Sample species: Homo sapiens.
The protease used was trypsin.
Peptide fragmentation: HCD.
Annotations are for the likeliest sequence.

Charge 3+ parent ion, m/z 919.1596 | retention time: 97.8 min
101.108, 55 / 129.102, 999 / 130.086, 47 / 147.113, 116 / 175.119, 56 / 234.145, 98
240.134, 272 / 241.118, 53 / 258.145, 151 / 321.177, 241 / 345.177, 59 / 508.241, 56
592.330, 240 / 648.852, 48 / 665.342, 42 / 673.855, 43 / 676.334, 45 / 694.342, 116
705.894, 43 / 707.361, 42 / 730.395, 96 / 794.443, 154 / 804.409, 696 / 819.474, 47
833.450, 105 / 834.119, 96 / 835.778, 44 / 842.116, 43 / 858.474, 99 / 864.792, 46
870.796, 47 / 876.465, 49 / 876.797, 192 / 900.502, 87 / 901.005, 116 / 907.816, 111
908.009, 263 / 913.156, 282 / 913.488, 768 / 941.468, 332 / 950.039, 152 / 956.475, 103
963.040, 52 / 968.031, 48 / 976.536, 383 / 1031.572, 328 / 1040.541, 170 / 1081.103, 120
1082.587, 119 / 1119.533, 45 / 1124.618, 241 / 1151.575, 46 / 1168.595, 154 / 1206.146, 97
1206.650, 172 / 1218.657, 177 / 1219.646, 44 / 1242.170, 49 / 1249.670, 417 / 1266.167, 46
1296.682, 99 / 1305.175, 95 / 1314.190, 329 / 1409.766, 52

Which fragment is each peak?
147.113 = y1 +K | 234.145 = y2 +S | 321.177 = y3 +S | 592.330 = y6 +TGI | 707.361 = y7 +D | 804.409 = y8 +P | 941.468 = y9 +H | 1040.541 = y10 +V | 1168.595 = y11 +Q | 1296.682 = y12 +K | 648.852 = y12^2 | 1409.766 = y13 +L | 900.502 = y16^2 +YKV | 950.039 = y17^2 +V | 1031.572 = y18^2 +Y | 1081.103 = y19^2 +V | 1124.618 = y20^2 +S | 1206.146 = y21^2 +Y | 1249.670 = y22^2 +S | 833.450 = y22^3 | 1314.190 = y23^2 +E | 876.465 = y23^3 | 258.145 = b2 +KE | 345.177 = b3 +S | 508.241 = b4 +Y | 694.342 = b6 +SV | 956.475 = b8 +YV | 1119.533 = b9 +Y | 673.855 = b11^2 +KV | 730.395 = b12^2 +L | 794.443 = b13^2 +K | 858.474 = b14^2 +Q | 908.009 = b15^2 +V | 976.536 = b16^2 +H | 1082.587 = b18^2 +PD | 1305.175 = b23^2 | 129.102 = y1-H2O | 130.086 = y1-NH3 | 1151.575 = y11-NH3 | 240.134 = b2-H2O | 241.118 = b2-NH3 | 676.334 = b6-H2O | 665.342 = b11-NH3^2 | 968.031 = b16-NH3^2 | 101.108 = a1 | 913.156 = p-H2O^3 | 913.488 = p-NH3^3 | 901.005 = y16^2 M+1 | 1206.650 = y21^2 M+1

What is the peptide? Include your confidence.
KESYSVYVYKVLKQVHPDTGISSK 0.99